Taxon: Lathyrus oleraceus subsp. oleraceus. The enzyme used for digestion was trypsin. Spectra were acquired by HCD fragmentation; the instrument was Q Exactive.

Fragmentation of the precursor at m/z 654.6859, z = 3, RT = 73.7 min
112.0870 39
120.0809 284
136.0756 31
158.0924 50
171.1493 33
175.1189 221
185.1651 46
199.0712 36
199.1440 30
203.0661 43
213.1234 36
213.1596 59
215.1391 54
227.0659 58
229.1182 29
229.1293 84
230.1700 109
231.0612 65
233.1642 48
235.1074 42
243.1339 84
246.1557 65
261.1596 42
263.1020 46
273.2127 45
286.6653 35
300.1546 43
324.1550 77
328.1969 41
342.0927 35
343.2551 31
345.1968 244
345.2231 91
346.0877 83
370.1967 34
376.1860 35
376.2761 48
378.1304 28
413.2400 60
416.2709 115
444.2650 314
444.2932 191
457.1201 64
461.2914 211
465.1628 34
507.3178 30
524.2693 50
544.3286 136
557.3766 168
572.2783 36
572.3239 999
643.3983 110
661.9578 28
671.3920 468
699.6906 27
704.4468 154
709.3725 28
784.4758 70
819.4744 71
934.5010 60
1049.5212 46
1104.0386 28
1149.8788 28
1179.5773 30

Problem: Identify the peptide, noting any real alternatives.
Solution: [+229.1629]-DVQVLEDDDFIVVAR
Probability correct: 0.99

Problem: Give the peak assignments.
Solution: 175.1189 y1; 246.1557 y2; 345.2231 y3; 444.2932 y4; 557.3766 y5; 704.4468 y6; 819.4744 y7; 934.5010 y8; 1049.5212 y9; 345.1968 b1; 444.2650 b2; 572.3239 b3; 671.3920 b4; 784.4758 b5; 158.0924 y1-NH3; 229.1293 y2-NH3; 328.1969 y3-NH3; 416.2709 a2; 544.3286 a3; 643.3983 a4; 171.1493 int. VV-CO; 185.1651 int. VL-CO; 199.1440 int. VV; 203.0661 int. DD-CO; 213.1596 int. VL; 215.1391 int. LE-CO; 231.0612 int. DD; 233.1642 int. FI-CO; 235.1074 int. DF-CO; 243.1339 int. LE; 261.1596 int. FI; 263.1020 int. DF; 346.0877 int. DDD; 376.1860 int. DFI; 378.1304 int. DDF; 112.0870 immonium R-NH3; 120.0809 immonium F; 230.1700 whole tag

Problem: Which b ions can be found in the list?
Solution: b1, b2, b3, b4 and b5.

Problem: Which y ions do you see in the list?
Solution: y1, y2, y3, y4, y5, y6, y7, y8 and y9.

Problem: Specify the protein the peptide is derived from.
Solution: 4-hydroxy-tetrahydrodipicolinate synthase (KIW84_044989, A0A9D4XHV2, Pisum sativum), residues 396 to 410.

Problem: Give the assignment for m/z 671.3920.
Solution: Identity of m/z 671.3920: b4 - the first 4 residues (DVQV), charge 1+.